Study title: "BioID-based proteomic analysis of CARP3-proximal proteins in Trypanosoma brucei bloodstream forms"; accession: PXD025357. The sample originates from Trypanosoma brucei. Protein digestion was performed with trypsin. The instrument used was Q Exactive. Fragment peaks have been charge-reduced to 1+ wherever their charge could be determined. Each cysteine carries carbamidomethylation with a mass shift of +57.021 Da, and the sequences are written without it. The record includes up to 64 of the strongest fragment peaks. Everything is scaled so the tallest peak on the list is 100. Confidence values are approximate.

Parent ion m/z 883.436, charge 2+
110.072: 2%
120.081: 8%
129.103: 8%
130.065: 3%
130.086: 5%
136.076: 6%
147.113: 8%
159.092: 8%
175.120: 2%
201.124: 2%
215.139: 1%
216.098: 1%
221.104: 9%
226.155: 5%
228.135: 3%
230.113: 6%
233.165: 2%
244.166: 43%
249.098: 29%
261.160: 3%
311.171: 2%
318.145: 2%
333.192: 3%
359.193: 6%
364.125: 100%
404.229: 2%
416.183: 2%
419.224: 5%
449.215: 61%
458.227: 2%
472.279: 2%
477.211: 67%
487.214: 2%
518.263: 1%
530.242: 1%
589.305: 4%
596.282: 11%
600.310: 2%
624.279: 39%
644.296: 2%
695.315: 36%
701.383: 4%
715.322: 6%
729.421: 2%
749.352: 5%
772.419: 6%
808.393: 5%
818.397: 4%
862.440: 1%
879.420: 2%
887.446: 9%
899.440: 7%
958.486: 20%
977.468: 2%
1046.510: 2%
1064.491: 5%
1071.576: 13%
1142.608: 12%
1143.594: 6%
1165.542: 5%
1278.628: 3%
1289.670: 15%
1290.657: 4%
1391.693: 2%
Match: (pyro)-QHDIFALADATQIDPK
Match confidence: 90%
Modified residues: cyclisation to pyroglutamate on the N-terminus
Chemical formula: C79H120N20O26
Explained intensity: 83%
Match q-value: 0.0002
Protein match: Succinate--CoA ligase [ADP-forming] subunit beta, mitochondrial (Tb10.6k15.3250, Q38AM2)
Species: Trypanosoma brucei
Neutral mass: 1764.857 Da
Order not shown by the fragments: Q1-H2, T11-Q12
Fragment ions: 147.113 is y(1), 244.166 is y(2), 359.193 is y(3), 472.279 is y(4), 701.383 is y(6), 772.419 is y(7), 887.446 is y(8), 958.486 is y(9), 1071.576 is y(10), 1142.608 is y(11), 1289.670 is y(12), 249.098 is b(2), 364.125 is b(3), 477.211 is b(4), 624.279 is b(5), 695.315 is b(6), 808.393 is b(7), 129.103 is y(1)-H2O, 130.086 is y(1)-NH3, 226.155 is y(2)-H2O, 221.104 is a(2), 449.215 is a(4), 596.282 is a(5), 230.113 is int. TQ, 233.165 is int. IF-CO, 261.160 is int. IF, 458.227 is int. TQID, 110.072 is immonium H, 120.081 is immonium F